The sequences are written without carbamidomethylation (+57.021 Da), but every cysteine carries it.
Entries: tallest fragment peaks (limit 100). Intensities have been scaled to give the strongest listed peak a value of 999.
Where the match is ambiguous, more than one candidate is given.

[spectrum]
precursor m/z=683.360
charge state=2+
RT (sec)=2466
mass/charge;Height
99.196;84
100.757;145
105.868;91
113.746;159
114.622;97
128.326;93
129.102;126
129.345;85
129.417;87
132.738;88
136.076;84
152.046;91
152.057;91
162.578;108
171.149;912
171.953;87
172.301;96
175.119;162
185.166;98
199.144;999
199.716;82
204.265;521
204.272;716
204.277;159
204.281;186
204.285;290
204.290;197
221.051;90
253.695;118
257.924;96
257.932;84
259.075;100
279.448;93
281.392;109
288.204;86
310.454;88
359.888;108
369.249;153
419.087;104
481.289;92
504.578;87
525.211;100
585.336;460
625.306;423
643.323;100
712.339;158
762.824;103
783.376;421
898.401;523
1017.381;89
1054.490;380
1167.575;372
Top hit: VVLGVDASPHSER (prob. 99%)
Mods: none
Chemical formula: C58H96N18O20
Share of listed intensity explained: 43%
Stretches of unproven order: P9-E12
Annotated peaks:
171.149 a2
175.119 y1
199.144 b2
369.249 b4
625.306 y5
712.339 y6
783.376 y7
898.401 y8
1054.490 y10
1167.575 y11

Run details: Proteolytic enzyme: trypsin. The spectra were recorded on Q Exactive.